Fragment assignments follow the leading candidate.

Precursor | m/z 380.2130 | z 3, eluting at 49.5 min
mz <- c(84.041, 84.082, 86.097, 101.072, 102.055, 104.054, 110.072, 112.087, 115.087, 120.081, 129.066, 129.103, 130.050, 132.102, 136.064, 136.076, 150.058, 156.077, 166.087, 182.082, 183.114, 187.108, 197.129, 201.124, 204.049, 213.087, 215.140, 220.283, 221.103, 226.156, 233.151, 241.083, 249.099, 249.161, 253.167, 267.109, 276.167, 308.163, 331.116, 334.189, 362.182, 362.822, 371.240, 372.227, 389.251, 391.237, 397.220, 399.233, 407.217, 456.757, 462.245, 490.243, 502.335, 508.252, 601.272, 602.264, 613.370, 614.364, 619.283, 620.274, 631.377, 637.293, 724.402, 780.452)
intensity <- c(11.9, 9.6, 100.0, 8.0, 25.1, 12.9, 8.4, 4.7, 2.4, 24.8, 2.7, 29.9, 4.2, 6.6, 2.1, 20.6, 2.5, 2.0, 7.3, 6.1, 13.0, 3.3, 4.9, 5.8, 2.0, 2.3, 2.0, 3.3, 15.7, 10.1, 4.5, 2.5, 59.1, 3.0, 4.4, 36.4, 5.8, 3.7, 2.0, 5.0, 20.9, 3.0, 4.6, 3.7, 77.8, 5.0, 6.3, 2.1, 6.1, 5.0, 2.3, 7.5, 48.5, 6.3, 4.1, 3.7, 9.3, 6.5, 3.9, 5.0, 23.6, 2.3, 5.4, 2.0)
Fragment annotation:
132.102 → y1
233.151 → y2
389.251 → y3
502.335 → y4
631.377 → y5
267.109 → b2
508.252 → b4
637.293 → b5
215.140 → y2-H2O
371.240 → y3-H2O
372.227 → y3-NH3
613.370 → y5-H2O
249.099 → b2-H2O
362.182 → b3-H2O
490.243 → b4-H2O
619.283 → b5-H2O
620.274 → b5-NH3
102.055 → a1
399.233 → int EIR
86.097 → imm(L/I)
101.072 → imm(Q)
110.072 → imm(H)
112.087 → imm(R-NH3)
Best candidate: EHIQEIRTL
Confidence in the match: 0.99
Modified residues: none; Molecular formula: C49H83N15O16; Theoretical neutral mass: 1137.6142 Da; Cleavages seen: 6 of 8; Source protein: CDK5 regulatory subunit-associated protein 2 (CDK5RAP2, Q96SN8); Taxon: Homo sapiens

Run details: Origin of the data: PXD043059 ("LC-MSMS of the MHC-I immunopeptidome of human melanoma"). This one is from Homo sapiens. The sample: extract: MHC class I immunoprecipitated peptides. Digestion protocol: none (no protease). What were the spectra measured on? orbitrap.